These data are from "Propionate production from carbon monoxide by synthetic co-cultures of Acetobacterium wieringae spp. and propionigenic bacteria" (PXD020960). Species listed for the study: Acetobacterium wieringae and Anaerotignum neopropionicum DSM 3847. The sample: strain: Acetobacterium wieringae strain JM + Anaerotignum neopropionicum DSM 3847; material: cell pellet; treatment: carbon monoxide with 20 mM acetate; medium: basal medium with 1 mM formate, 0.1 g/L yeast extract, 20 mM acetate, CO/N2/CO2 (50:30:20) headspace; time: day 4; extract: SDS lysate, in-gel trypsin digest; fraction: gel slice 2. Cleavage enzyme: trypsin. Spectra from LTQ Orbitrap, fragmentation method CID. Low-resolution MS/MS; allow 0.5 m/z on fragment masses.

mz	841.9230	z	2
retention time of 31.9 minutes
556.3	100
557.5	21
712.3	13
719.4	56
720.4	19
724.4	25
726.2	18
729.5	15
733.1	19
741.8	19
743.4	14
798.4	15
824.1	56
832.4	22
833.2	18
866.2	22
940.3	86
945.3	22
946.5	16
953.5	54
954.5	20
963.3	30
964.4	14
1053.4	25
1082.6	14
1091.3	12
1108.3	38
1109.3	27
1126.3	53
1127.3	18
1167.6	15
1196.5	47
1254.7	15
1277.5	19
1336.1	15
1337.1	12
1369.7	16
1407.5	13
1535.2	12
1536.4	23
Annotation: 724.4 is y7; 940.3 is y9; 1053.4 is y10; 1167.6 is y11; 1369.7 is y13; 741.8 is y14²⁺; 798.4 is y15²⁺; 743.4 is b7; 1277.5 is b12; 726.2 is b7-NH3
Suggested sequence: SLLDSNLTDGNFTSAK (confidence 90%) / ATEALNESFYPLAQK isolated at M+1 (confidence 5%)
Modifications: none
Molecular formula: C71H115N19O28
Mass error: +9.2 ppm
Bond coverage: 8 of 15
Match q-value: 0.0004
Precursor neutral mass: 1681.831 Da